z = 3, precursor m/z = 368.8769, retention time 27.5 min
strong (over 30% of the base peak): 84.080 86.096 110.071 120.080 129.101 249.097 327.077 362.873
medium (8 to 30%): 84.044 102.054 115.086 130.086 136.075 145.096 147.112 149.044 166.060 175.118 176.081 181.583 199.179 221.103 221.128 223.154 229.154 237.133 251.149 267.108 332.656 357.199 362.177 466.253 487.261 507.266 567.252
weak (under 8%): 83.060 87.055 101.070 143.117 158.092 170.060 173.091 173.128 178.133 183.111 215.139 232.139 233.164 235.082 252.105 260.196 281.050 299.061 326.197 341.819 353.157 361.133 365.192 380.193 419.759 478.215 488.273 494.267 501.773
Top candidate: EHLLTNHLK
Estimated confidence: 95%
PTMs: none
Elemental formula: C49H81N15O14
Calculated monoisotopic mass: 1103.6087 Da
Precursor error: +0.1 ppm
Explained intensity: 48%
Bond coverage: 4 of 8
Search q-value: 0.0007
Order not fixed by the main ion series: E1-H2, L4-H7
Marked peaks:
84.044: immonium E-H2O
84.080: immonium K-NH3
86.096: immonium L/I
87.055: immonium N
102.054: a1
110.071: immonium H
129.101: y1-H2O
130.086: y1-NH3
147.112: y1
249.097: b2-H2O
260.196: y2
267.108: b2
353.157: TNH internal
362.177: b3-H2O
362.873: prec-H2O^3
365.192: NHL internal
380.193: b3
419.759: y7^2
494.267: y4-NH3

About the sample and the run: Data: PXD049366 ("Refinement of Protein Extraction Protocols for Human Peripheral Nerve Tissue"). The sample is from Homo sapiens. Enzyme used for proteolysis: trypsin. MS2 spectra: HCD, acquired on Orbitrap Eclipse.